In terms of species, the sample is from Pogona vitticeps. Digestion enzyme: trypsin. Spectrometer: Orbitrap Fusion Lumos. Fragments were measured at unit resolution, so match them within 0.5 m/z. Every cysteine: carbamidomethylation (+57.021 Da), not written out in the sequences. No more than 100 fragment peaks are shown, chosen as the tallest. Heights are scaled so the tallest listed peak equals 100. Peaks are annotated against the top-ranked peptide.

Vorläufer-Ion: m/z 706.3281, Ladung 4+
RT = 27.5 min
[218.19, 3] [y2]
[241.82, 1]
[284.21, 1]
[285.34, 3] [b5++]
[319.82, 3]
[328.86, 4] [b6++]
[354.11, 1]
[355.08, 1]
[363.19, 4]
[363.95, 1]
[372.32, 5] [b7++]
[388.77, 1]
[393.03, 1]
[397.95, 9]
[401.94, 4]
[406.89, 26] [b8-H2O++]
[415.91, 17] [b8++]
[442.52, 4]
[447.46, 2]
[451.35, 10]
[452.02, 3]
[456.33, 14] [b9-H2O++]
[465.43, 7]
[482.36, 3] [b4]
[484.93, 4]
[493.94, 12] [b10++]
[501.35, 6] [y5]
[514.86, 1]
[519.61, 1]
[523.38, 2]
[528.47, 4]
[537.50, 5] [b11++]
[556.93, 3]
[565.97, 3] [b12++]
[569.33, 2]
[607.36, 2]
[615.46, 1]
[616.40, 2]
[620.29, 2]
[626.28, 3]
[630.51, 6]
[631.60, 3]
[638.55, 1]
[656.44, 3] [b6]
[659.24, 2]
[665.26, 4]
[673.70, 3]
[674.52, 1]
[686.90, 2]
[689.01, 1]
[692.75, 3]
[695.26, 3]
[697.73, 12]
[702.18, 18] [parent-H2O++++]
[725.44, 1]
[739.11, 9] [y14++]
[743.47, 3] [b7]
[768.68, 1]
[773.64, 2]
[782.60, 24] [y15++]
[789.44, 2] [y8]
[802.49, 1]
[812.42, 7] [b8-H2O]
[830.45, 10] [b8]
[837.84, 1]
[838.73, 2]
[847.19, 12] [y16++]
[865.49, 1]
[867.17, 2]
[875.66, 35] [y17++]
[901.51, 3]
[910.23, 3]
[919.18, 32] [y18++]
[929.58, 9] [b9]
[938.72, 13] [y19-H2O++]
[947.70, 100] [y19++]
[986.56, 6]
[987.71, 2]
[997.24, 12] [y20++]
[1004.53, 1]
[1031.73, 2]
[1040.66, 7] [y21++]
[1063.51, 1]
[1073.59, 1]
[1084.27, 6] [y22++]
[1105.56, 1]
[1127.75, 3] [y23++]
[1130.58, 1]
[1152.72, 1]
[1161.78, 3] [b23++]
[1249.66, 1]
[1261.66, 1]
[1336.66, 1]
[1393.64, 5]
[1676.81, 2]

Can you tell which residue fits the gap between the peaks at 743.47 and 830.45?
Between the peaks lies a gap of 86.98, matching serine (S), for which the residue mass is 87.03.

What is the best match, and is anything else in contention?
#1 SRTHSSSSVGSGESSQTRSQSSNPGEAK (confidence 99%)

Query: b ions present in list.
b4, b5, b6, b7, b8, b9, b10, b11, b12 and b23.

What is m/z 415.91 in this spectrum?
The ion at m/z 415.91 is b8++, corresponding to the first 8 residues (SRTHSSSS), charge 2+.

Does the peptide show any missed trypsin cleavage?
Cleavage did not occur after R2 and R18; the total is 2.